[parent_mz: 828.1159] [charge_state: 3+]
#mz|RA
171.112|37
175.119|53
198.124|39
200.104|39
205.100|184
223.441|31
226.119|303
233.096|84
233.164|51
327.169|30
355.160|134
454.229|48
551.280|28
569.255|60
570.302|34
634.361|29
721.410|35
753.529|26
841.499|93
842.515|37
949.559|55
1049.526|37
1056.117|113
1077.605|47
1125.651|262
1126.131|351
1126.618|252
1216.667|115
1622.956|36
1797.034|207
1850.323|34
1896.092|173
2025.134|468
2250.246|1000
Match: MTPQEVDKIILIGGPTRMPMVR
Assignment confidence: very likely, 90%
Mods: none | Elemental formula: C108H188N30O30S3 | Share of listed intensity explained: 64% | From protein: Chaperone protein DnaK (dnaK, A0A060HMF2) | Observed mass: 2481.326 Da | Residues whose order the peaks leave open: M1-T2, P3-Q4, K8-V21
Peak assignments:
y1 +R 175.119
y15^2 841.499
y16 +D 1797.034
y17 +V 1896.092
y18 +E 2025.134
y20 +PQ 2250.246
b2 +MT 233.096
a2 205.100
int. IG 171.112
int. PQ-CO 198.124
int. PQ 226.119
int. TPQ 327.169
int. PQE 355.160
int. PQEV 454.229
int. PQEVD 569.255

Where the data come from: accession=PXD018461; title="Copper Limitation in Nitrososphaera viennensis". The sample was prepared from Nitrososphaera viennensis EN76. Sample details: strain: EN76; material: cells; treatment: copper limitation (TETA chelator); time: 13 days; extract: TRIzol protein extract. Digestion of the proteins employed trypsin. The instrument used was Q Exactive Plus. The software merged each recognised isotope cluster into one peak at charge 1.